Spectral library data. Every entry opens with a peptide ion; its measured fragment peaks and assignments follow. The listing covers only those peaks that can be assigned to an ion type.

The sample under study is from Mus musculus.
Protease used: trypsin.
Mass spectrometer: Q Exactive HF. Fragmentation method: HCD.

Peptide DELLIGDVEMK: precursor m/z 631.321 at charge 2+
245.077 100 b2
358.161 51 b3
217.082 39 a2
678.312 28 y6
791.397 27 y7
278.153 21 y2
199.180 13 int(LL-28)
904.479 13 y8
506.263 11 y4
129.102 11 y1-18
401.167 10 int(GDVE)
389.185 10 y3-18
147.113 9 y1
229.118 8 int(VE)
201.123 7 int(VE-28)
471.245 7 b4
407.195 7 y3
227.176 6 int(LL)
286.139 6 int(IGD)
330.166 5 a3
130.087 5 y1-17
272.124 4 int(GDV)
340.152 3 b3-18
621.289 3 y5
1017.569 3 y9
243.134 2 int(EL)
260.142 2 y2-18
385.209 2 int(IGDV)
215.139 2 int(EL-28)
Confidence: 99%

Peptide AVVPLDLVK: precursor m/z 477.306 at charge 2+
143.118 100 a2
171.113 84 b2
684.428 69 y6
326.171 54 int(PLD)
439.255 44 int(PLDL)
342.718 37 y6^2+
538.325 20 int(PLDLV)
129.102 18 y1-18
147.113 17 y1
783.497 15 y7
359.265 13 y3
474.294 12 y4
130.086 10 y1-17
587.373 10 y5
246.181 8 y2
270.182 7 b3
425.241 7 int(VPLD)
342.202 3 int(LDL)
Confidence: 99%

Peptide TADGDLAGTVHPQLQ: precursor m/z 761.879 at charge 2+
145.097 100 a2
485.273 84 y4
879.468 65 y8
173.092 54 b2
950.509 48 y9
288.083 40 int(DGD)
260.162 23 y2
339.203 23 int(PQL)
243.133 22 y2-17
442.157 22 b5-18
288.119 22 b3
460.170 22 b5
622.332 22 y5
147.077 20 y1
804.438 19 y7-18
359.120 19 int(ADGD)
130.050 16 y1-17
555.241 14 b6-18
1350.669 12 y13
155.082 11 b2-18
286.140 11 int(GDL)
242.150 11 y2-18
721.404 10 y6
Confidence: 99%